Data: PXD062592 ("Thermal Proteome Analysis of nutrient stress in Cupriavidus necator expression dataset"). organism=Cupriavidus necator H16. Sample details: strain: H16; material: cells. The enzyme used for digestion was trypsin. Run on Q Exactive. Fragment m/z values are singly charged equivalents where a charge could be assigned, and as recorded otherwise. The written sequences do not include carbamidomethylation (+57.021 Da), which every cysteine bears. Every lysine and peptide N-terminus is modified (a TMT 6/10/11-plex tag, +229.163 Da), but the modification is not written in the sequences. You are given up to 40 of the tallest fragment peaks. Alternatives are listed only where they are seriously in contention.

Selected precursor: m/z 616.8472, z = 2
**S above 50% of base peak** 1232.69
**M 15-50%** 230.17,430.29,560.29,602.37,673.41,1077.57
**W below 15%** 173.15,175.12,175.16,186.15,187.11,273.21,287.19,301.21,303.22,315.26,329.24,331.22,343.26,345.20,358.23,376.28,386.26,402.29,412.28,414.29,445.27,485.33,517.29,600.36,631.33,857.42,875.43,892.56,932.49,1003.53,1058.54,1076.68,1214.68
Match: AGSDAPEK [99%]
Mods: only the fixed ones
Theoretical neutral mass: 1231.6814 Da
Share of listed intensity explained: 62%
Bonds covered: 6 of 7
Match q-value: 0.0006
Protein match: ABC-type transporter, periplasmic component: NitT family (H16_A0359, Q0KER1)
Position in protein: 58-65
Peptide ends: one end was not made by the enzyme
Order not fixed by the main ion series: P6-E7
Fragment annotation: [(376.28, "y1"), (602.37, "y3"), (673.41, "y4"), (932.49, "y7"), (301.21, "b1"), (358.23, "b2"), (445.27, "b3"), (560.29, "b4"), (631.33, "b5"), (857.42, "b7"), (273.21, "a1"), (1232.69, "prec"), (230.17, "tag ion")]